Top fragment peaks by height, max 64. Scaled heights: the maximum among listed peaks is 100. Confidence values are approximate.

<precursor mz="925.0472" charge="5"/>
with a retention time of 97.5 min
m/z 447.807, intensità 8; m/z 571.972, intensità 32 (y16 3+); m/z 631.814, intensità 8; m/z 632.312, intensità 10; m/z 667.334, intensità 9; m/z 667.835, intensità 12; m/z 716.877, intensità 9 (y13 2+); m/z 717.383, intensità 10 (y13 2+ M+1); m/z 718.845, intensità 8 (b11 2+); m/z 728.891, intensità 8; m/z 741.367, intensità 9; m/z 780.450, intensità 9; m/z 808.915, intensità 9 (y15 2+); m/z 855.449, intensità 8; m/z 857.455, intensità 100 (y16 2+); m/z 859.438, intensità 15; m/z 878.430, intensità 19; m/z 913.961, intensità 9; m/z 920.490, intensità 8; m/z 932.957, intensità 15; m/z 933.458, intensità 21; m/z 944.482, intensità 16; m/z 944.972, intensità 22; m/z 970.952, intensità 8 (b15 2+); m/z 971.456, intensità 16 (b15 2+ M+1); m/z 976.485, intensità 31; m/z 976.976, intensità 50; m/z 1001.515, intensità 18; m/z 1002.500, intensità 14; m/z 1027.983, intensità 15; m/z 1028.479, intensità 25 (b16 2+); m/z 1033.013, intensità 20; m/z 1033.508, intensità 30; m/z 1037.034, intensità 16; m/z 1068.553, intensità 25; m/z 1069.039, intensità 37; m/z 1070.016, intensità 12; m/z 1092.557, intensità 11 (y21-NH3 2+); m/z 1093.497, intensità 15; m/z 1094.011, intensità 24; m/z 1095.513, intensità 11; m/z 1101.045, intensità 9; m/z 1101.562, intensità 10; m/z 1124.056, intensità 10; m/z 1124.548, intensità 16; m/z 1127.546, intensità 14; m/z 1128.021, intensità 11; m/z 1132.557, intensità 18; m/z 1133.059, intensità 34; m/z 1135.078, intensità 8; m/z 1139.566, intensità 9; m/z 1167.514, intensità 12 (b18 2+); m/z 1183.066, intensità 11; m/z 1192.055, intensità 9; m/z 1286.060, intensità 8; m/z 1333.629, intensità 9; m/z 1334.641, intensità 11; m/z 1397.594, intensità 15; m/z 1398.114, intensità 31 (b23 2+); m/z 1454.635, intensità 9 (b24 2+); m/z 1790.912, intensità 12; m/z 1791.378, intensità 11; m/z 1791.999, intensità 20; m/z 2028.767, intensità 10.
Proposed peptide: FERFDREDDLIIEFDN(+0.98)MFSSATDIPPSPGNIPTTHPLMVR
Conf.: 0.30
Close rivals: FERFDREDDLIIEFDNMFSSATDIPPSPGN(+0.98)IPTTHPLMVR (0.05)
These differ only in where the modification sits.
Observed mass: 4620.200 Da

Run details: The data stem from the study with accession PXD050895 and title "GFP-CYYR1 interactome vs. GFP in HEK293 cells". Material from Homo sapiens was analysed. The sample: strain: HEK293; material: cell lysate; extract: GFP-Trap affinity pull-down. Peptides were generated by digestion with trypsin. Acquired on Q Exactive HF-X with HCD.